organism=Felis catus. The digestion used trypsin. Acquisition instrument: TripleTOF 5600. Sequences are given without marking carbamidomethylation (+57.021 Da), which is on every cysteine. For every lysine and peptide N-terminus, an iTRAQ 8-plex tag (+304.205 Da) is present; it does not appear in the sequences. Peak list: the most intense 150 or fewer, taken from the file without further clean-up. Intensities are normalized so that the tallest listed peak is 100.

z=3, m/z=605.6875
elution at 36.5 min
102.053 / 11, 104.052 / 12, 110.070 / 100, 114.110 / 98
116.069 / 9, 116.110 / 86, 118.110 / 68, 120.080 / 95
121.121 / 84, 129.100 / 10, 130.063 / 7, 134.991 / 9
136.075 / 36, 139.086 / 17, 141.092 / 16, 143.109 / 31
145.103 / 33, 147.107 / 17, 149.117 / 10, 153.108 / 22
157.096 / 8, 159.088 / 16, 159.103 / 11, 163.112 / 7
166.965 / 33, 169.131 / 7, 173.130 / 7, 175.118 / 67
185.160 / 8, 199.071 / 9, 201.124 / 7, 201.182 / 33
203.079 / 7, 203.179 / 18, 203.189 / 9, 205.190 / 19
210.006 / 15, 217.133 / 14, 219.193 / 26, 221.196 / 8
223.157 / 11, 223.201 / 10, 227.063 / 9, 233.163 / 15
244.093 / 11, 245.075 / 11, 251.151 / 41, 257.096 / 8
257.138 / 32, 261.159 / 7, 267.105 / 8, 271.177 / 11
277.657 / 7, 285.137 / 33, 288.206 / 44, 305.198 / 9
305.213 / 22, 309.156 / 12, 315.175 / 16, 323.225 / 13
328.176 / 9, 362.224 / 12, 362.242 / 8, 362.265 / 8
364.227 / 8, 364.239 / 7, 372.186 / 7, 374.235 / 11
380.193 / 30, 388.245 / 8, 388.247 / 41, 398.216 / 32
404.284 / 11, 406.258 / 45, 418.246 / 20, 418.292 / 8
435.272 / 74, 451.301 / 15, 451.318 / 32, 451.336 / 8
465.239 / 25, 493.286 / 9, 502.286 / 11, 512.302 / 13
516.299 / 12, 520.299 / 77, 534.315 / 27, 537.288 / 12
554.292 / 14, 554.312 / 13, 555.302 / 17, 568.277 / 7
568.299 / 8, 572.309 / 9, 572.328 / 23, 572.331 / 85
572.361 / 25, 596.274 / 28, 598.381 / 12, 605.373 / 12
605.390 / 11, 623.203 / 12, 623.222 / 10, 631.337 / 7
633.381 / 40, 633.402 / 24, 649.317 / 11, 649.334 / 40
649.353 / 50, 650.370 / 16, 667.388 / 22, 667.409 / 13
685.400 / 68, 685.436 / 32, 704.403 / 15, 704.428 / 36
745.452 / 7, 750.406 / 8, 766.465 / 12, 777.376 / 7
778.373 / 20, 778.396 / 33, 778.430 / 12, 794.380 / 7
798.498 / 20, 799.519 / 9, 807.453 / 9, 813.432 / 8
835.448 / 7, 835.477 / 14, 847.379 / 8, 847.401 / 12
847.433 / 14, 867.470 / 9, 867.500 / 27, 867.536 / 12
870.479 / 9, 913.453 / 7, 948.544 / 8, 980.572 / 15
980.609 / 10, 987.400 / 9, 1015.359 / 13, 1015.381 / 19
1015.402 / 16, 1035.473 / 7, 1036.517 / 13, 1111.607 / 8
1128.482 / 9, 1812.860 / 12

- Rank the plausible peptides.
  TNIAMLTVLHEIR, near certain

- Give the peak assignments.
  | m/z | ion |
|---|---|
| 104.052 | M immonium |
| 110.070 | H immonium |
| 114.110 | tag reporter |
| 116.110 | tag reporter |
| 118.110 | tag reporter |
| 121.121 | tag reporter |
| 175.118 | y1 |
| 271.177 | y2-17 |
| 277.657 | y4^2 |
| 288.206 | y2 |
| 305.213 | cleaved tag |
| 380.193 | LHE internal |
| 406.258 | b1 |
| 502.286 | b2-18 |
| 520.299 | b2 |
| 537.288 | y4-17 |
| 554.312 | y4 |
| 633.381 | b3 |
| 650.370 | y5-17 |
| 667.388 | y5 |
| 704.428 | b4 |
| 766.465 | y6 |
| 835.477 | b5 |
| 867.500 | y7 |
| 948.544 | b6 |
| 980.572 | y8 |
| 1111.607 | y9 |